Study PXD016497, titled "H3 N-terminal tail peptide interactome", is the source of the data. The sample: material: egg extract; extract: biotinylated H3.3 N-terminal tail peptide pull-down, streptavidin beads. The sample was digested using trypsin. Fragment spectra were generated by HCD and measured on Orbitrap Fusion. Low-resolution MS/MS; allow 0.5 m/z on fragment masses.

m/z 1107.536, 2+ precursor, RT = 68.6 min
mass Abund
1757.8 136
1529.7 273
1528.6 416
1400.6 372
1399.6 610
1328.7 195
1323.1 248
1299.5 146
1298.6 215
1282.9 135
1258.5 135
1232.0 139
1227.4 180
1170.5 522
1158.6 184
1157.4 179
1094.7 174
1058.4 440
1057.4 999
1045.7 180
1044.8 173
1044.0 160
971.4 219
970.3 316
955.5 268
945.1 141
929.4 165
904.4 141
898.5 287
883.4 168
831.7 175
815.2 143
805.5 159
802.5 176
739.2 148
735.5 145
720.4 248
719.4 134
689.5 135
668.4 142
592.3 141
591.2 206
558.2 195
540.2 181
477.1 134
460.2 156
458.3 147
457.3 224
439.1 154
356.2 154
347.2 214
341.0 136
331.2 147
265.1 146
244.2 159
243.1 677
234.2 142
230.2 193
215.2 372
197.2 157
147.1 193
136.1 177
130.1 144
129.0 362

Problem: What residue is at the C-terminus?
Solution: Lysine [K].

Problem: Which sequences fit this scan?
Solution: LEITTQETQISSYEDELSK
Posterior probability: 0.99
Other possibilities: none in contention

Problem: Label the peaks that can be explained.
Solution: 129.0 = y1-H2O | 136.1 = immonium Y | 147.1 = y1 | 215.2 = a2 | 234.2 = y2 | 243.1 = b2 | 347.2 = y3 | 356.2 = b3 | 439.1 = b4-H2O | 457.3 = b4 | 540.2 = b5-H2O | 558.2 = b5 | 591.2 = y5 | 668.4 = b6-H2O | 720.4 = y6 | 815.2 = b7 | 883.4 = y7 | 898.5 = b8-H2O | 970.3 = y8 | 971.4 = y8 M+1 | 1057.4 = y9 | 1058.4 = y9 M+1 | 1157.4 = b10 | 1170.5 = y10 | 1298.6 = y11 | 1299.5 = y11 M+1 | 1399.6 = y12 | 1400.6 = y12 M+1 | 1528.6 = y13 | 1529.7 = y13 M+1 | 1757.8 = y15